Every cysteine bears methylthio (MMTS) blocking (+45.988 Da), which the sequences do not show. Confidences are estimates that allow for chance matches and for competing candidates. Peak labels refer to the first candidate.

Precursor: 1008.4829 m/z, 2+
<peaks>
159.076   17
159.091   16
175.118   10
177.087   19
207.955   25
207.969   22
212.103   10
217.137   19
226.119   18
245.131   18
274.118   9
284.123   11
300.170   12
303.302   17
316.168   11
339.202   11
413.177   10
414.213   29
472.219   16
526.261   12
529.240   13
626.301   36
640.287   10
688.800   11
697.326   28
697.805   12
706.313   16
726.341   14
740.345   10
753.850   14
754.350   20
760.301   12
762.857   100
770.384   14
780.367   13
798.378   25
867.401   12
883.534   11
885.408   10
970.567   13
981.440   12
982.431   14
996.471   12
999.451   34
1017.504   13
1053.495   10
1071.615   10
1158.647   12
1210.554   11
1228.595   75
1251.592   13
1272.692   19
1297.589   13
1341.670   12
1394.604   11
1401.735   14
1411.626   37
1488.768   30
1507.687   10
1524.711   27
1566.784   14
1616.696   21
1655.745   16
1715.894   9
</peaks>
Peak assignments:
* 177.087 = y2
* 1017.504 = y10
* 274.118 = b2
* 472.219 = b4
* 529.240 = b5
* 626.301 = b6
* 697.326 = b7
* 798.378 = b8
* 885.408 = b9
* 999.451 = b10
* 1210.554 = b12
* 1297.589 = b13
* 1411.626 = b14
* 1524.711 = b15
* 1655.745 = b16
* 159.076 = y2-H2O
* 780.367 = b8-H2O
* 867.401 = b9-H2O
* 981.440 = b10-H2O
* 982.431 = b10-NH3
* 1394.604 = b14-NH3
* 1507.687 = b15-NH3
* 770.384 = a8
* 226.119 = int. GPA
* 316.168 = int. MLA
* 413.177 = int. SNPN
* 526.261 = int. PNSNI
* 159.091 = imm(W)
Peptide matches:
1) WSPTGPATSNPNSNIMLASA (prob. 0.99)
Modified residues: none | Theoretical neutral mass: 2014.9418 Da | Precursor mass error: +4.7 ppm | Explained intensity: 41% | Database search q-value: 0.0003 | Protein: F-box-like/WD repeat-containing protein TBL1X (Tbl1x, Q9QXE7) | Taxon: Mus musculus | Neutral mass: 2014.951 Da | Termini: one end was not made by the enzyme

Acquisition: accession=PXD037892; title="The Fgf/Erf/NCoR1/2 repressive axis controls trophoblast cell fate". The sample derives from Mus musculus. Recorded for this sample: strain: TSGFP trophoblast stem cell line; material: trophoblast stem cells; genotype: Tbl1x-3xFlag overexpression; treatment: PD0325901; dose: 3 µM; extract: anti-FLAG co-immunoprecipitation of nuclear extract, on-bead digest; method: Q Exactive HF. For digestion, trypsin was used. The method of fragmentation was HCD.